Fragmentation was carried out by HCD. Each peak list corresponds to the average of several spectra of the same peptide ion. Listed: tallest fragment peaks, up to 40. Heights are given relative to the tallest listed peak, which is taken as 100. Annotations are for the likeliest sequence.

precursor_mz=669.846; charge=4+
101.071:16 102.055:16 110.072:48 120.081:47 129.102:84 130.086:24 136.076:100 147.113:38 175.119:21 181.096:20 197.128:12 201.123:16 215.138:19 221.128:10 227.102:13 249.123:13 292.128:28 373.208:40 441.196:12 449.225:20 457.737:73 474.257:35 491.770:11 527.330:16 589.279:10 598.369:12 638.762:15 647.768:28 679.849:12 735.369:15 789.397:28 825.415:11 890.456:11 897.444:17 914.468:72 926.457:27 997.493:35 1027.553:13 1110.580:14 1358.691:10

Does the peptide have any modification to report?
Modifications to report: none.

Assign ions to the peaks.
136.076 immonium Y; 129.102 y1-H2O; 457.737 b8++; 914.468 b8; 110.072 immonium H; 120.081 immonium F; 373.208 y3; 147.113 y1; 997.493 y9; 474.257 y4; 789.397 y7; 292.128 YQ internal; 926.457 y8; 130.086 y1-NH3; 449.225 b8-NH3++; 897.444 b8-NH3; 201.123 SI internal; 102.055 immonium E; 527.330 b4; 101.071 immonium Q; 735.369 y13-NH3++; 1110.580 y10; 249.123 TF internal; 227.102 PE internal; 1027.553 b9; 679.849 y12++; 598.369 b5; 825.415 y14++; 1358.691 y12; 589.279 y5; 221.128 TF-CO internal

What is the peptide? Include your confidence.
1) RKLEASNDIYQTFIAHSIDTPEK [0.99]

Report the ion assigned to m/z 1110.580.
Identity of m/z 1110.580: y10 - the last 10 residues (IAHSIDTPEK), charge 1+.

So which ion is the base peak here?
m/z 136.076 = immonium Y; the immonium ion of tyrosine.

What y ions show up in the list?
y1, y3, y4, y5, y7, y8, y9, y10, y12 and y14.